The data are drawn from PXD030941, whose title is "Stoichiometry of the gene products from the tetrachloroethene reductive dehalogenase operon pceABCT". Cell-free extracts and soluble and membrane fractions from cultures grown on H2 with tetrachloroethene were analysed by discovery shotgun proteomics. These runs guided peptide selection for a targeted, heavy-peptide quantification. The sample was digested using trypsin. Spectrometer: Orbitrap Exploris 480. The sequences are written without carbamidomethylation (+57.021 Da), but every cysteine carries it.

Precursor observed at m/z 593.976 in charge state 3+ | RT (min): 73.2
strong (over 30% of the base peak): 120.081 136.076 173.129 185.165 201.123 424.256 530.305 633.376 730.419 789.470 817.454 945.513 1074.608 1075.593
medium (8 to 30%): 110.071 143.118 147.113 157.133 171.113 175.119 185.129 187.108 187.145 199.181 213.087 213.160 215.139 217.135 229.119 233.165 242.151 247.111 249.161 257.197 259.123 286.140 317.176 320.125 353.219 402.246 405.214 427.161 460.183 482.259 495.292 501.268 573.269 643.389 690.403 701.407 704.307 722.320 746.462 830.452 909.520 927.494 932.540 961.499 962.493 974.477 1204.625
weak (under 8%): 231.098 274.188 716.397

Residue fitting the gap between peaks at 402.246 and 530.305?
Subtraction gives 128.059, which matches the residue mass of glutamine (Q) (128.059).

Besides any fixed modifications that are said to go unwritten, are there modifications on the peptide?
Negative.

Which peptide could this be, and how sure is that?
{"FGDIMSAIQSSIQQVR": "confident"}

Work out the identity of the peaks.
- y1, 175.119
- y2, 274.188
- y3, 402.246
- y4, 530.305
- y5, 643.389
- y6, 730.419
- y7, 817.454
- y8, 945.513
- b3, 320.125
- b7, 722.320
- y8-H2O, 927.494
- b7-H2O, 704.307
- internal GDI, 286.140
- immonium F, 120.081

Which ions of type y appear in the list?
y1, y2, y3, y4, y5, y6, y7 and y8.